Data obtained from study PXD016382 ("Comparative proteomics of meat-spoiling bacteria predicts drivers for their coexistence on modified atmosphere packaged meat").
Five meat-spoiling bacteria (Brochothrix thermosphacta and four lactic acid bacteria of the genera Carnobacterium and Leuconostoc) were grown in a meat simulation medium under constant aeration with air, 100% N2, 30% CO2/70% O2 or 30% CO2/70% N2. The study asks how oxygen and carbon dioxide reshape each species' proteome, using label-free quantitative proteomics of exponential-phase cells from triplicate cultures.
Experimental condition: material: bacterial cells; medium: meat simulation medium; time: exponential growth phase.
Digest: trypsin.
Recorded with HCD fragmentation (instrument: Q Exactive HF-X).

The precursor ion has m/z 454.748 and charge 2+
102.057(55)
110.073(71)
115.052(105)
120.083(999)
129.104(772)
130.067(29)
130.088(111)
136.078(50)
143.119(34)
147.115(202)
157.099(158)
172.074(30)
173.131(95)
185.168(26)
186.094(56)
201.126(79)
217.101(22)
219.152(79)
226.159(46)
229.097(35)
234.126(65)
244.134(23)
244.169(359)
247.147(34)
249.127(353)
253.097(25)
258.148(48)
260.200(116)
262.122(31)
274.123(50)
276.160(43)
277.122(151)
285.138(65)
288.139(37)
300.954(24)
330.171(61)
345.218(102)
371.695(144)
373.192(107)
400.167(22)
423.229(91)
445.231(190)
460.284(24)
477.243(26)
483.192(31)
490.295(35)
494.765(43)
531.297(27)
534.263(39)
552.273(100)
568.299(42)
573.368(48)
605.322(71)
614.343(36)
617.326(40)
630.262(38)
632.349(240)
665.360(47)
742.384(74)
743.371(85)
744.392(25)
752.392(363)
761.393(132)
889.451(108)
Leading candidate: GVSLEFEK
Confidence: almost certain
Modifications: none; Matched intensity: 56%; Backbone bonds with an ion: 6 of 7; Measured neutral mass: 907.481 Da
Labelled peaks: 102.057 = imm(E); 120.083 = imm(F); 129.104 = a2+; 130.088 = y1-NH3+; 147.115 = y1+; 157.099 = b2+; 173.131 = internal SL-CO; 201.126 = internal SL; 244.134 = b3+; 249.127 = internal EF-CO; 258.148 = y2-H2O+; 276.160 = y2+; 277.122 = internal EF; 330.171 = internal SLE; 423.229 = y3+; 477.243 = internal SLEF; 534.263 = y4-H2O+; 552.273 = y4+; 665.360 = y5+; 752.392 = y6+